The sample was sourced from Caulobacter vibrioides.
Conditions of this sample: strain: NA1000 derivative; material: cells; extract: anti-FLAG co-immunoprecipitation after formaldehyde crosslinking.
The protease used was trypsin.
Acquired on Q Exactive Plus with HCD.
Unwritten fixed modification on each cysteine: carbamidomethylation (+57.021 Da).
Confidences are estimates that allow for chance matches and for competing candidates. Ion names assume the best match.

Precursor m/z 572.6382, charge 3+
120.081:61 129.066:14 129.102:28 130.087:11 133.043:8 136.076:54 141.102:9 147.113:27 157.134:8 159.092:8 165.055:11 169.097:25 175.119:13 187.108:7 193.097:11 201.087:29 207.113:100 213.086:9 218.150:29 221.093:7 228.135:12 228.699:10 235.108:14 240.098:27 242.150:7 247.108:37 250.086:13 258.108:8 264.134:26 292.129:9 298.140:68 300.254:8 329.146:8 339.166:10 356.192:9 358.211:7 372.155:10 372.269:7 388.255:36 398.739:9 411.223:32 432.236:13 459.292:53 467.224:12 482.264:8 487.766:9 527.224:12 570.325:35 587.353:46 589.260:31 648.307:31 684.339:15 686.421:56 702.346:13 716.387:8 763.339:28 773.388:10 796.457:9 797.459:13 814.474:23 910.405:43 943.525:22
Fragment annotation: y1 (147.113) | y2 (218.150) | y4 (388.255) | y5 (459.292) | y6 (587.353) | y7 (686.421) | y8 (814.474) | y9 (943.525) | b2 (292.129) | b5 (589.260) | b6 (702.346) | b7 (773.388) | y1-H2O (129.102) | y1-NH3 (130.087) | y6-NH3 (570.325) | y8-NH3 (797.459) | b3-NH3 (372.155) | b6-H2O (684.339) | a2 (264.134) | int. AGL (242.150) | int. PAE (298.140) | int. AEQ (329.146) | int. QVQ (356.192) | int. PAEL (411.223) | int. PAELA (482.264) | imm Y (136.076)
Rank 1: QYPAELAEQVQAGLAK
Posterior probability: 99%
Formula: C76H122N20O25
Theoretical neutral mass: 1714.8890 Da
Intensity explained: 51%
From protein: Pyruvate, phosphate dikinase (CCNA_01538, A0A0H3C7L8)
Organism: Caulobacter vibrioides